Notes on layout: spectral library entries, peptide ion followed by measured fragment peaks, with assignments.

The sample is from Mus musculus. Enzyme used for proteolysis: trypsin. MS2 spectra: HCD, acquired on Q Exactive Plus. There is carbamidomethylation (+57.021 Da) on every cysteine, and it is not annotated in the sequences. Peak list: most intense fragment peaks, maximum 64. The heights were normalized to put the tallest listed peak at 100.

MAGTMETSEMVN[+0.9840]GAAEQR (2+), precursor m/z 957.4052
151.048	5	?
167.767	5	?
174.845	5	?
175.119	7	y1
191.630	5	?
203.085	12	b2
237.001	5	?
260.105	8	b3
261.091	8	ME internal
303.177	25	y2
333.160	6	a4
343.143	12	b4-18
361.154	10	b4
362.138	7	TME internal
380.286	6	?
381.157	5	?
384.138	5	?
403.594	6	?
416.202	5	?
432.215	6	y3
474.184	8	b5-18
503.256	20	y4
510.149	5	?
574.298	6	y5
590.846	5	?
603.226	6	b6-18
631.315	100	y6
746.344	90	y7
845.405	50	y8
976.457	45	y9
978.664	6	?
1105.502	23	y10
1192.532	45	y11
1293.581	40	y12
1422.613	32	y13
1553.661	11	y14
P(correct): 99%

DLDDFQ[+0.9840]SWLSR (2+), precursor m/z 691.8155
97.442	17	?
97.449	7	?
112.242	3	?
113.059	3	?
120.081	27	imm(F)
129.102	4	?
136.075	3	?
156.102	3	?
157.132	3	?
158.964	4	?
175.119	12	y1
201.123	100	a2
211.094	3	?
229.118	29	b2
247.107	6	?
262.151	7	y2
265.118	17	?
269.539	3	?
275.102	10	?
293.113	7	?
344.144	5	b3
363.223	3	?
364.151	3	FQ[+0.9840]S internal
375.233	7	y3
422.155	4	?
459.172	5	b4
482.236	3	?
500.254	4	?
561.311	6	y4
566.369	6	?
628.411	10	?
648.346	31	y5
719.639	3	?
727.480	18	?
777.390	28	y6
890.539	12	?
924.449	21	y7
961.577	12	?
1039.478	21	y8
1090.615	6	?
1154.510	31	y9
1417.099	4	?
P(correct): 99%